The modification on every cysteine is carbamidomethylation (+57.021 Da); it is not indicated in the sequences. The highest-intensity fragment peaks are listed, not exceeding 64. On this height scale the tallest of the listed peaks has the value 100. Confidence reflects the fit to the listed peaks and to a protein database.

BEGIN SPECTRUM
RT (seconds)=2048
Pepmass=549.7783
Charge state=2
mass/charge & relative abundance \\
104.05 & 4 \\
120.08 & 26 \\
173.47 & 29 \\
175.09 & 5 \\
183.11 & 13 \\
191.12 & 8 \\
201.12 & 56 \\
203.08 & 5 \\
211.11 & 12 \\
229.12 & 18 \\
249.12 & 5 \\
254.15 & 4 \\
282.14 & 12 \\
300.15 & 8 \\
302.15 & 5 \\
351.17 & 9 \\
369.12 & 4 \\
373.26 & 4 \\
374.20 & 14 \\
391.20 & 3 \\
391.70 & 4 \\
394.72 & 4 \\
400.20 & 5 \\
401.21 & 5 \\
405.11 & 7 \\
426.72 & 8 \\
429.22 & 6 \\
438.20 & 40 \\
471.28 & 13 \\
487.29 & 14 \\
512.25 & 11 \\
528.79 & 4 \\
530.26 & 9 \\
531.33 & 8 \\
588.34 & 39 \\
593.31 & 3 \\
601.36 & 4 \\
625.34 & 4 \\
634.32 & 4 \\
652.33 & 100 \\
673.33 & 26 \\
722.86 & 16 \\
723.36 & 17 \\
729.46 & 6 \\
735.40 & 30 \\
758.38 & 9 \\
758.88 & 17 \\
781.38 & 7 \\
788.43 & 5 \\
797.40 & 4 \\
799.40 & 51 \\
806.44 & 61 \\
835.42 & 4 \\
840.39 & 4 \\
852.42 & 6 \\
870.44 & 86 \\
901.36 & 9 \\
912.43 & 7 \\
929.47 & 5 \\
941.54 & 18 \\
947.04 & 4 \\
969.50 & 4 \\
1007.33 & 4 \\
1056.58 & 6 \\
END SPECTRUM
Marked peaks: 104.05 = Imm-M, 120.08 = Imm-F, 201.12 = a2, 211.11 = b2-H2O, 229.12 = b2, 249.12 = int FT, 282.14 = b3-H2O, 300.15 = b3, 351.17 = y3, 374.20 = y4-CH4SO, 391.20 = y7-H2O²⁺, 400.20 = y7²⁺, 426.72 = y8-H2O²⁺, 429.22 = b4-H2O, 438.20 = y4, 487.29 = y5-CH4SO, 530.26 = b5-H2O, 588.34 = y6-CH4SO, 634.32 = y6-H2O, 652.33 = y6, 735.40 = y7-CH4SO, 781.38 = y7-H2O, 799.40 = y7, 806.44 = y8-CH4SO, 852.42 = y8-H2O, 870.44 = y8, 969.50 = y9
Interpretation: EVAFTLSGM[Oxidation]K
Reliability: 99%
Mods: oxidation on M9
Molecular formula: C48H79N11O16S
Precursor error: -0.6 ppm
Bonds covered: 6 of 9
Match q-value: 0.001
From protein: 60S ribosomal protein L17 (rpl17b, B6JX14)
Protein positions: 31-40
Taxon: Schizosaccharomyces japonicus
Observed mass: 1097.542 Da
Residues whose order the peaks leave open: T5-L6, G8-K10
Likely also present: MAVCEDPDKLDVVR/3 at m/z 549.60, with 203.08 = b2, 373.26 = y3, 601.36 = y5, 729.46 = y6, 941.54 = y8

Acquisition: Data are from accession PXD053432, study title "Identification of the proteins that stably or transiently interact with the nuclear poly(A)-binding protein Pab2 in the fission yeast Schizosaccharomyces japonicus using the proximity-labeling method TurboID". Sample: Schizosaccharomyces japonicus. Experimental condition: material: vegetative cells; genotype: parental strain (untagged); treatment: no bait (parental control); extract: streptavidin enrichment of biotinylated proteins. Protease used: trypsin. Precursors were fragmented using HCD; instrument: Orbitrap Fusion.